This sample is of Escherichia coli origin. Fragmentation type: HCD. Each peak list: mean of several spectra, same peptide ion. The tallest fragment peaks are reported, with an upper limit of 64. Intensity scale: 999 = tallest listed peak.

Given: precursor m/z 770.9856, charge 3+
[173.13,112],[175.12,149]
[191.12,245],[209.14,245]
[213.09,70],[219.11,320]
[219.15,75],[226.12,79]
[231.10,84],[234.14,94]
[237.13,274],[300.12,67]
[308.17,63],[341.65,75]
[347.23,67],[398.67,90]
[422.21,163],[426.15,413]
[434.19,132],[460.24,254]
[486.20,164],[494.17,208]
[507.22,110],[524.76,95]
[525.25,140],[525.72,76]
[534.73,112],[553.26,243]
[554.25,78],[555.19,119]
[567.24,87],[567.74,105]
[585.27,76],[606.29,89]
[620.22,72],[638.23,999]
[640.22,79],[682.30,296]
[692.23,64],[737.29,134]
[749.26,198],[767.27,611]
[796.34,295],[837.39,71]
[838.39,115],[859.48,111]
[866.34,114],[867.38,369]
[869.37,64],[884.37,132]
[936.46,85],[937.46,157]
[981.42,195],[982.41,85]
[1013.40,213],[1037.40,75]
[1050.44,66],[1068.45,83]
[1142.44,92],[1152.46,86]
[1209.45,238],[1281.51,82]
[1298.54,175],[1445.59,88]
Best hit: HVANMENANSTEFVPDC[+305.0682]K, 0.99
Chemical formula: C93H143N27O36S3; Monoisotopic mass: 2309.9351 Da; Matched intensity: 48%; Bonds covered: 14 of 17; Protein: CTP synthase (pyrG, P0A7E5); Protein positions: 392-409; Organism: Escherichia coli; Order not shown by the fragments: H1-V2, P15-D16, C17-K18
Ions assigned: 555.19 y2; 767.27 y4; 866.34 y5; 1013.40 y6; 1142.44 y7; 237.13 b2; 308.17 b3; 422.21 b4; 553.26 b5; 682.30 b6; 341.65 b6(2+); 796.34 b7; 398.67 b7(2+); 867.38 b8; 434.19 b8(2+); 981.42 b9; 1068.45 b10; 534.73 b10(2+); 1298.54 b12; 1445.59 b13; 749.26 y4-H2O; 1050.44 b10-H2O; 525.72 b10-H2O(2+); 1281.51 b12-NH3; 209.14 a2; 525.25 a5; 213.09 PD internal; 231.10 TE internal; 554.25 b5 iso1; 982.41 b9 iso1